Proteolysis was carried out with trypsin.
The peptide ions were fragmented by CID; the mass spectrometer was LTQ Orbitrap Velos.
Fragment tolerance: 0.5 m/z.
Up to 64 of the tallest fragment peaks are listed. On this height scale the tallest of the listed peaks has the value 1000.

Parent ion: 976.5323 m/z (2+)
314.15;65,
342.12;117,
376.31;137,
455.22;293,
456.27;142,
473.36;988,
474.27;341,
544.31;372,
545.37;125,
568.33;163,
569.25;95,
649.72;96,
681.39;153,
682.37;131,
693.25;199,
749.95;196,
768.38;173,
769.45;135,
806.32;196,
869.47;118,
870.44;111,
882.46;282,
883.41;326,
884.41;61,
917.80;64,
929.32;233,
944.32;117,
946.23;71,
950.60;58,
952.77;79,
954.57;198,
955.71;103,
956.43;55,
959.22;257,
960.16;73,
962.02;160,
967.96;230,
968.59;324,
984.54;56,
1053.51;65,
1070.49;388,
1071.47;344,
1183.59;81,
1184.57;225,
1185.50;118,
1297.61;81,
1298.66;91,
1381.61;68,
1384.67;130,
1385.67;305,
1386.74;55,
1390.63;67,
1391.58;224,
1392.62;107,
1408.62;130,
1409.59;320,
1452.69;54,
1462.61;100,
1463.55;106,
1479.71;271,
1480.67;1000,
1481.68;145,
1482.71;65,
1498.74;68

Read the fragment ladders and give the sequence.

At charge 2+, a precursor m/z of 976.5323 gives a neutral mass of 1951.050 Da.

y series (read from the C-terminus; start 19.018, water plus a proton):
y1 376.31: +357.29 = K(+229.16)
y2 473.36: +97.05 = P
y3 544.31: +70.95 = A
y4 681.39: +137.08 = H
y5 768.38: +86.99 = S
y6 869.47: +101.09 = T
y8 1070.49: +201.02 = a gap that could be N + S
y9 1183.59: +113.10 = L/I
y10 1297.61: +114.02 = N
y11 1384.67: +87.06 = S
Gap from the last y ion to MH+: 567.39 = a stretch of undetermined residues

b series read N-terminus first; origin at a proton (1.007):
b2 342.12: +341.11 = a gap that could be C(+125.05) + L/I
b3 455.22: +113.10 = L/I
b4 568.33: +113.11 = L/I
b 882.46: +314.13 = a gap that could be Q + W
b 1184.57: +302.11 = a stretch of undetermined residues
b 1408.62: +224.05 = a gap that could be H + S
b 1479.71: +71.09 = A
From: last b ion; to: whole peptide (MH+ - H2O); difference: 454.34 = a gap that could be K(+229.16) + P

That gives {341.11}LLSNL{201.02}TSHAPK[TMT6plex]; these steps do not settle the rest. L stands for leucine or isoleucine, which have the same mass.

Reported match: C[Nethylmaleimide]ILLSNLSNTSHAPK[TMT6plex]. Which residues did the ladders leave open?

341.11: C[Nethylmaleimide]I, 341.141 by calculation
201.02: SN, 201.075 by calculation
The whole peptide comes to 1951.040 Da, against 1951.050 measured.

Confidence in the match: firm
Peak annotations:
376.31 y(1) +K[TMT6plex]
473.36 y(2) +P
544.31 y(3) +A
681.39 y(4) +H
768.38 y(5) +S
869.47 y(6) +T
1070.49 y(8) +SN
1183.59 y(9) +L
1297.61 y(10) +N
1384.67 y(11) +S
342.12 b(2) +C[Nethylmaleimide]I
455.22 b(3) +L
568.33 b(4) +L
882.46 b(7) +SNL
1184.57 b(10) +SNT
1408.62 b(12) +SH
1479.71 b(13) +A
1053.51 y(8)-NH3
1390.63 b(12)-H2O
1391.58 b(12)-NH3
1462.61 b(13)-NH3
314.15 a(2)
474.27 y(2) iso1
545.37 y(3) iso1
1185.50 b(10) iso1
1392.62 b(12)-NH3 iso1
1463.55 b(13)-NH3 iso1